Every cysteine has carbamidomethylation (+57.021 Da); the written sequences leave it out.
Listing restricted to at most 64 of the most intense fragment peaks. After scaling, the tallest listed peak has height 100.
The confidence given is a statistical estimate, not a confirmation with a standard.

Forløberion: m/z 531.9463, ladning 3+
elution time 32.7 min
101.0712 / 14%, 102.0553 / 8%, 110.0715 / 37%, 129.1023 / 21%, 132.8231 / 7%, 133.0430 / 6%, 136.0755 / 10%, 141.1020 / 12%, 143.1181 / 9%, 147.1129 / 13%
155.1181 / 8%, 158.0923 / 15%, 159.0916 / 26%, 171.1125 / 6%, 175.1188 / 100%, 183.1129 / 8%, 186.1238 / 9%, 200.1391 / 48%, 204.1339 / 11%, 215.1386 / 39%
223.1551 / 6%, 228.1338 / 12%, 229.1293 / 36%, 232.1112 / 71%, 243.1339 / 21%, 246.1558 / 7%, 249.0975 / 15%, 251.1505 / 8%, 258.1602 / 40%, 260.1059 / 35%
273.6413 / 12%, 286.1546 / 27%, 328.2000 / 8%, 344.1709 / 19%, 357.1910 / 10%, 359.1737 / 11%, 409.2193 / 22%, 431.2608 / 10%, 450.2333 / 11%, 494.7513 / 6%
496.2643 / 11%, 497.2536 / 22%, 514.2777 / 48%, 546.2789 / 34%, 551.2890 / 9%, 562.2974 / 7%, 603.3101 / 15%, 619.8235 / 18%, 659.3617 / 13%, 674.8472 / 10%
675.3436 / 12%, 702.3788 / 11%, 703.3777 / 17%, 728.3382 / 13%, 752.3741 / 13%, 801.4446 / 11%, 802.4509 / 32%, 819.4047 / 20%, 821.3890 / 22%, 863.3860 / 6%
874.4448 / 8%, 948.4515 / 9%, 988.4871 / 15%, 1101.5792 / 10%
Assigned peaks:
101.0712	Imm-Q
110.0715	Imm-H
158.0923	y1-NH3
175.1188	y1
200.1391	a2
228.1338	b2
273.6413	y4^2+
328.2000	a3
409.2193	y3
494.7513	y8^2+
546.2789	y4
551.2890	y9^2+
619.8235	y10^2+
659.3617	y5
674.8472	y11-H2O^2+
675.3436	y11-NH3^2+
874.4448	y7
988.4871	y8
1101.5792	y9
Peptide: NIQHLNSQIHSFR, probability 0.99
Mods: none
Formula: C69H108N24O20
Theoretical neutral mass: 1592.8172 Da
Source protein: Isoform 3 of Dystonin (DST, Q03001-3)
Taxon: Homo sapiens
Observed mass: 1592.817 Da
Order not fixed by the main ion series: N1-I2, S7-Q8, S11-F12
Looks chimeric with: CVVVGDGAVGK, charge 2, m/z 530.78; its peaks: y1 147.1129, y2 204.1339, b2 260.1059, b3 359.1737, y5 431.2608, y7 603.3101, y8 702.3788, y9 801.4446

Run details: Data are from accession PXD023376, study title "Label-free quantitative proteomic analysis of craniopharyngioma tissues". organism=Homo sapiens. Conditions of this sample: material: tumor tissue; clinical group: adamantinomatous craniopharyngioma. The peptides come from proteins digested with trypsin. The instrument in this experiment was Q Exactive Plus; ions were fragmented by HCD.